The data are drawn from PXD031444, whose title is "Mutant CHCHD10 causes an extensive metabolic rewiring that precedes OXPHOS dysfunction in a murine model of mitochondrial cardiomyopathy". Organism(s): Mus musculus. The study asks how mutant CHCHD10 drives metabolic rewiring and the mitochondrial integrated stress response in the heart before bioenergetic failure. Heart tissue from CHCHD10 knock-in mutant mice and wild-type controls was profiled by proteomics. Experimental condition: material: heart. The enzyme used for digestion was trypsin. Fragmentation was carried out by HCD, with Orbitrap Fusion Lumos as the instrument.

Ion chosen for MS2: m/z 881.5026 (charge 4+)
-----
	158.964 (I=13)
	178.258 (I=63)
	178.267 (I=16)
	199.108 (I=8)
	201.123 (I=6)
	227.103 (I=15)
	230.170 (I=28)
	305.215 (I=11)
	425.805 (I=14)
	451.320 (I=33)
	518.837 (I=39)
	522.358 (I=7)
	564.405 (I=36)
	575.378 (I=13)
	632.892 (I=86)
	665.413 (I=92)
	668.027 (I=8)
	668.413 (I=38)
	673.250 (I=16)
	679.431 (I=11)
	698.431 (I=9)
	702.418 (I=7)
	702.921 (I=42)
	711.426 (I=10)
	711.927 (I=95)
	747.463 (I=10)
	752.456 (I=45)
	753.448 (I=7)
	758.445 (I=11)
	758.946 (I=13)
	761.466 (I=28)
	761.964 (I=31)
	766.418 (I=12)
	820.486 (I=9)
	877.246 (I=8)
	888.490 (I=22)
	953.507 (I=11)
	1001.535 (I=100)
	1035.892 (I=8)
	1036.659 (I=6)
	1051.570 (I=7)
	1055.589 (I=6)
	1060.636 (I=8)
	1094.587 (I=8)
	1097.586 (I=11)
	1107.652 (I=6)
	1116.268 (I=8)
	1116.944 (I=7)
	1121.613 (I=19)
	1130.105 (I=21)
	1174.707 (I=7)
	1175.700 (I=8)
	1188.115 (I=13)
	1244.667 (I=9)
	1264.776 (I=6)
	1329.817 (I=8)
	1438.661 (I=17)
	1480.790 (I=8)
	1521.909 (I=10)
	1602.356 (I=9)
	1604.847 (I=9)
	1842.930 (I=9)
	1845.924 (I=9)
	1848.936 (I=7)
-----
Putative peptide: [TMTpro]-LK[TMTpro]GEIDASVPEMEADLRGPQVDIK[TMTpro] - high, 99%
Modified residues: a TMTpro tag on the N-terminus, a TMTpro tag on K2 and a TMTpro tag on K24 | Chemical formula: C136[13C]21H263N33[15N]6O48S | Monoisotopic mass: 3521.9585 Da | Bonds covered: 15 of 23 | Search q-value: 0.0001 | Protein match: AHNAK nucleoprotein (Ahnak, E9Q616) | Protein positions: 1907-1930 | Organism: Mus musculus
Ion assignments: 199.108 int PE-CO | 227.103 int PE | 305.215 tag ion | 425.805 b2++ | 451.320 y1 | 518.837 b4++ | 564.405 y2 | 575.378 b5++ | 632.892 b6++ | 665.413 y9++ | 668.027 y15+++ | 668.413 b7++ | 673.250 int PEMEAD | 679.431 y3 | 702.921 b8-H2O++ | 711.927 b8++ | 752.456 b9-H2O++ | 758.445 y11++ | 758.946 y11++ M+1 | 761.466 b9++ | 761.964 b9++ M+1 | 877.246 prec-NH3++++ | 888.490 y13++ | 1001.535 y15++ | 1035.892 y23+++ | 1036.659 b4 | 1060.636 y7 | 1094.587 y17++ | 1097.586 b15++ | 1130.105 y18++ | 1264.776 b6 | 1329.817 y9 | 1521.909 b9